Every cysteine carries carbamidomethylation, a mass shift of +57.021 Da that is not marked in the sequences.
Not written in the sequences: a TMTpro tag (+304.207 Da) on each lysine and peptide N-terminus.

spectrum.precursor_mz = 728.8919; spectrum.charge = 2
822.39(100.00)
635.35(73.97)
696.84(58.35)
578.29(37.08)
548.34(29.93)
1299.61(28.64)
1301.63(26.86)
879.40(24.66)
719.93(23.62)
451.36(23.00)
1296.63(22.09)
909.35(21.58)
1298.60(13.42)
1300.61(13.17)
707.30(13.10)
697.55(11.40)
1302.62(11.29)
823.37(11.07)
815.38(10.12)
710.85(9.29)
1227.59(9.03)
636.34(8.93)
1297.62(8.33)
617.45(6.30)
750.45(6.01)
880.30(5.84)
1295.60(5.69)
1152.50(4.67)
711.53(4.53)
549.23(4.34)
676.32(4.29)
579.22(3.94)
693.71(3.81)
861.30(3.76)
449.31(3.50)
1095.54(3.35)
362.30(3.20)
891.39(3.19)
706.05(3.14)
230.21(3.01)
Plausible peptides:
* GSEEDSPK (99%)
PTMs: only the fixed ones
Calculated mass: 1455.7702 Da
Mass error: -0.7 ppm
Explained intensity: 62%
Cleavages seen: 7 of 7
Protein match: 17S U2 SnRNP complex component HTATSF1 (HTATSF1, O43719)
Location: 493-500
Precursor neutral mass: 1455.769 Da
Explained peaks: 362.30 [b1], 449.31 [b2], 451.36 [y1], 548.34 [y2], 549.23 [y2 13C], 578.29 [b3], 579.22 [b3 13C], 617.45 [y3-H2O], 635.35 [y3], 636.34 [y3 13C], 707.30 [b4], 719.93 [parent-H2O++], 750.45 [y4], 822.39 [b5], 823.37 [b5 13C], 861.30 [y5-H2O], 879.40 [y5], 880.30 [y5 13C], 891.39 [b6-H2O], 909.35 [b6], 1095.54 [y7]

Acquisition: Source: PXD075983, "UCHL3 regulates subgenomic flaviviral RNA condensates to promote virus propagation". The biological material was derived from Homo sapiens. The sample: strain: HEK293; material: streptavidin pulldown of cell lysate; extract: biotinylated proteins (BASU proximity labelling, streptavidin enrichment); mixed conditions: ZIKV sfRNA-BoxB or control RNA motif, Zika virus or mock infection. The digestion used trypsin. Spectra from Q Exactive HF, fragmentation method CID. Low-resolution MS/MS; allow 0.5 m/z on fragment masses.